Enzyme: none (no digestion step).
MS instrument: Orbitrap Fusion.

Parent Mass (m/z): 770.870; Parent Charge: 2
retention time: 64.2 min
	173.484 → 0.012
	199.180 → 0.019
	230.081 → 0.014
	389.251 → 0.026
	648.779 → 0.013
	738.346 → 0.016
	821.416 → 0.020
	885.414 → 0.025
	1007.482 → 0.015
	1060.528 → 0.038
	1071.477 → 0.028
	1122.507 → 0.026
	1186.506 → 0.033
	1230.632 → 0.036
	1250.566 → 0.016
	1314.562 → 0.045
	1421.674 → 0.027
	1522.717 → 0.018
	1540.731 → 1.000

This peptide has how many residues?
It contains 13 residues.

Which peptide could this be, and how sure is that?
LLQDGEFSM(ox)DLRT
Match confidence: almost certain

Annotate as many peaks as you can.
ion	m/z
a2	199.180
y3	389.251
y11-18^2	648.779
y6	738.346
y7-64	821.416
y7	885.414
y9-64	1007.482
y9	1071.477
y10-64	1122.507
y10	1186.506
y11-64	1250.566
y11	1314.562
b12	1421.674
parent	1540.731

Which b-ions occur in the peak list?
b12.